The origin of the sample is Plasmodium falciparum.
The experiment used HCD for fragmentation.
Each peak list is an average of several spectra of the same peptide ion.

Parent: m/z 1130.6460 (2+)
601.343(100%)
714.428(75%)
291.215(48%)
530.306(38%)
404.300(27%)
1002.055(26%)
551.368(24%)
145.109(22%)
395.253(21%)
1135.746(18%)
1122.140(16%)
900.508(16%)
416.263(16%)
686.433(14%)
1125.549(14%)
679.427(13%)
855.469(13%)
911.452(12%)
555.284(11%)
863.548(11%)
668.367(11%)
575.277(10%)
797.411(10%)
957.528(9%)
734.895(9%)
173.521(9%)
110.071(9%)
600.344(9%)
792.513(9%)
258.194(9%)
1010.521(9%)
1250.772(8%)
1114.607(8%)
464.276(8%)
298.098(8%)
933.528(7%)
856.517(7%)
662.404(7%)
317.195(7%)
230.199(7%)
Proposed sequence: (itraq4)-IHC(cam)LENVDK(itraq4)ALQFLK(itraq4)
Probability: 99%
Also possible: n/a
Mods: an iTRAQ 4-plex tag on the N-terminus, carbamidomethylation on C3, an iTRAQ 4-plex tag on K9 and an iTRAQ 4-plex tag on K15
Elemental formula: C94[13C]9H170N25[15N]3O26S
Intensity explained: 68%
Bond coverage: 14 of 14
Order not fixed by the main ion series: none
Assignments:
- H immonium, 110.07
- whole tag, 145.11
- a1, 230.20
- b1, 258.19
- y1, 291.22
- internal HC(cam), 298.10
- b2, 395.25
- y2, 404.30
- y3, 551.37
- b3, 555.28
- internal NVDK(itraq4), 601.34
- y4-NH3, 662.40
- b4, 668.37
- y4, 679.43
- b10²⁺, 734.90
- y5, 792.51
- b5, 797.41
- b12²⁺, 855.47
- y6, 863.55
- b6, 911.45
- y13²⁺, 933.53
- y14²⁺, 1002.06
- b7, 1010.52
- prec-NH3²⁺, 1122.14
- b8, 1125.55
- y7, 1135.75
- y8, 1250.77